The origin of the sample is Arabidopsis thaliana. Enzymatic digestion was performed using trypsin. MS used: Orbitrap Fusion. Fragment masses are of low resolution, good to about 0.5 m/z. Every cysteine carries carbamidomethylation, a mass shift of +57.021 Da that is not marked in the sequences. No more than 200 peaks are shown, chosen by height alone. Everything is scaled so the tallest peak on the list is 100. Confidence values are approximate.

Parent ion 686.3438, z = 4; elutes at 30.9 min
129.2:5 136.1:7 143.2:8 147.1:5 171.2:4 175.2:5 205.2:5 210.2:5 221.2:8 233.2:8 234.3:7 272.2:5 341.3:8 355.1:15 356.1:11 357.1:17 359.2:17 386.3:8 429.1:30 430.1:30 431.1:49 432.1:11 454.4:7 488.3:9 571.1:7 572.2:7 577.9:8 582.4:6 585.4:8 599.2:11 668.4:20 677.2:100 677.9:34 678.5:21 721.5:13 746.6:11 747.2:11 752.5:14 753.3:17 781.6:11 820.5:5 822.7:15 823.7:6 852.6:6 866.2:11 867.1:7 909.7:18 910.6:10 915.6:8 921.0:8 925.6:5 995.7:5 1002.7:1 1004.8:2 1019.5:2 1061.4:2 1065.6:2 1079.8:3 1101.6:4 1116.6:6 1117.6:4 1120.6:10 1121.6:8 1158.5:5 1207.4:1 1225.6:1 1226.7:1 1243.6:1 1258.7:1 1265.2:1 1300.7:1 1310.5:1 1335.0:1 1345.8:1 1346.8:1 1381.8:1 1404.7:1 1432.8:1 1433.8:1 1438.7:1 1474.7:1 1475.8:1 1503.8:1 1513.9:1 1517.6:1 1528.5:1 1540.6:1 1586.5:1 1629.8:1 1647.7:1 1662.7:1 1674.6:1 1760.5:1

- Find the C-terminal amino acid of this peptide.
  Lysine (K).

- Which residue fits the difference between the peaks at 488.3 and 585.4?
  The match is proline (P): gap 97.1, residue mass 97.1.

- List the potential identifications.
  AAEDTPPATASSDSSSTTAAAAPAKVPAAK
Match confidence: 99%

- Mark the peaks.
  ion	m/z
y(1)	147.1
y(4)	386.3
y(8)	781.6
y(9)	852.6
y(15)²⁺	677.9
y(16)²⁺	721.5
y(18)²⁺	822.7
y(19)³⁺	577.9
y(20)²⁺	909.7
y(22)²⁺	995.7
y(24)²⁺	1079.8
y(25)³⁺	752.5
b(2)	143.2
b(5)	488.3
b(6)	585.4
b(8)	753.3
b(10)	925.6
y(1)-H2O	129.2
y(25)-H2O³⁺	746.6
b(25)-H2O²⁺	1120.6
a(4)	359.2
y(19)²⁺ or b(19)-H2O²⁺	866.2